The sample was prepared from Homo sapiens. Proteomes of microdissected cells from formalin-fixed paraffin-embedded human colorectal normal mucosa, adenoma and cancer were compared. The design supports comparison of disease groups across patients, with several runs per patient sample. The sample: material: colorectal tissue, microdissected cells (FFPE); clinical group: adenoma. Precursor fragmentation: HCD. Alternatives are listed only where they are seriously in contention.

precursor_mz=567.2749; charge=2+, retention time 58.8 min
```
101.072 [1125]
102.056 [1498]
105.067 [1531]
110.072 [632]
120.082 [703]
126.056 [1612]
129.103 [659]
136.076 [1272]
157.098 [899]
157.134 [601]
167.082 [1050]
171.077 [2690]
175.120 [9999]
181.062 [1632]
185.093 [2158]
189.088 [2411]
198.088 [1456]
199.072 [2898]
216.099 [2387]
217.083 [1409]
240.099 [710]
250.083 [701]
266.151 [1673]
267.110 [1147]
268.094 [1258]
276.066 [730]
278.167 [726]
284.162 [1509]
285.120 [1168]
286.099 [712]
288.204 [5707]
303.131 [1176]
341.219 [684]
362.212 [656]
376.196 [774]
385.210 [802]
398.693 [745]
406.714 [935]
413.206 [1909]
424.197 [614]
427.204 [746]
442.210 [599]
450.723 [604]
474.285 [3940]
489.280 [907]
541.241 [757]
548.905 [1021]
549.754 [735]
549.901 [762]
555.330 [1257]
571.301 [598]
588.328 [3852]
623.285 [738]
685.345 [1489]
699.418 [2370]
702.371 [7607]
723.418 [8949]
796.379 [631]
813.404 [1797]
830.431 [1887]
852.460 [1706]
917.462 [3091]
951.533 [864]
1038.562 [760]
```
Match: ESSQNNWLR (99%)
Formula: C47H72N16O17
Precursor mass error: +8.0 ppm
Matched intensity: 51%
Order not fixed by the main ion series: E1-S2
Peak assignments: immonium Q 101.072; a1 102.056; y1 175.120; a2 189.088; int(SQ-H2O) 198.088; b2-H2O 199.072; int(SQ) 216.099; b2 217.083; int(SSQ-H2O) 285.120; y2 288.204; int(SSQ) 303.131; y7-NH3++ 450.723; y3 474.285; y4-NH3 571.301; y4 588.328; y5-NH3 685.345; y5 702.371; y6-NH3 813.404; y6 830.431; y7 917.462